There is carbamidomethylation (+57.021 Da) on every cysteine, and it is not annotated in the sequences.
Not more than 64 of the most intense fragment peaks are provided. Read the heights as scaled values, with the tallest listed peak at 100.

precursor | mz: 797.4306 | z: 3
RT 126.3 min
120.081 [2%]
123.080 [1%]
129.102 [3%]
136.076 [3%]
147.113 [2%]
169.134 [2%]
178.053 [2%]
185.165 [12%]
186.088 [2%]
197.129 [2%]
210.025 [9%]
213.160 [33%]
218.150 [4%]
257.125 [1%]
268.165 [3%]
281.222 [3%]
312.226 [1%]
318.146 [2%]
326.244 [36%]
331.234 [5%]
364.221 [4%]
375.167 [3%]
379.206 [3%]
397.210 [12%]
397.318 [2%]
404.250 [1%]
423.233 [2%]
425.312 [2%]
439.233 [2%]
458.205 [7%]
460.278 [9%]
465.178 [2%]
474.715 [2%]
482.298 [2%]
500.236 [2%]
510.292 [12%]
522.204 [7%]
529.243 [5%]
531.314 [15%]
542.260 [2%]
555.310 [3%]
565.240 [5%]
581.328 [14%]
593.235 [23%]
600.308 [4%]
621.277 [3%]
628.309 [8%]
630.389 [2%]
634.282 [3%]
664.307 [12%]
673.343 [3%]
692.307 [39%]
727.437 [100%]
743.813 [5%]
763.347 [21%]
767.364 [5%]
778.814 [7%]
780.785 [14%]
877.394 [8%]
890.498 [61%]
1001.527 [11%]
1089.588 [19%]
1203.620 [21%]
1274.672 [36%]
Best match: VIIVPGYGM[Oxidation]AVANAQYPVAELAK (99%)
Mods: oxidation on M9; Molecular formula: C110H176N26O31S; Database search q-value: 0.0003; Source protein: NAD(P) transhydrogenase, mitochondrial (CHLRE_01g054500v5, A8JCP5); Residues whose order the peaks leave open: V1-I2, P5-V11, A12-N13, A14-Q15, P17-V18
Peak identities: y7 at 727.44, y8 at 890.50, b3 at 326.24, y12 at 1274.67, b2 at 213.16, internal-PGYGM[Oxidation]A at 593.24, y10 at 1089.59, y5 at 531.31, internal-PVAELA at 581.33, internal-PVAEL at 510.29, a2 at 185.17, internal-PVAE at 397.21, y9-NH3 at 1001.53, y4 at 460.28, internal-PGYGM[Oxidation] at 522.20, y3 at 331.23, y7^2+ at 364.22, y2 at 218.15, internal-PGYG at 375.17, immonium Y at 136.08, internal-PVA at 268.17, y1-H2O at 129.10, b4 at 425.31, a4 at 397.32, internal-PGY at 318.15, internal-VP-CO at 169.13, internal-AN at 186.09, internal-VP at 197.13, y1 at 147.11, internal-ANA at 257.13

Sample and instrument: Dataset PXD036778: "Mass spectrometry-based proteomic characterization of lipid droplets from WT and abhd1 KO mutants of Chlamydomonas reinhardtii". Material from Chlamydomonas reinhardtii was analysed. Conditions of this sample: material: isolated lipid droplets; treatment: nitrogen starvation; genotype: abhd1-1 knockout. Digestion protease: trypsin. Instrument | Q Exactive HF.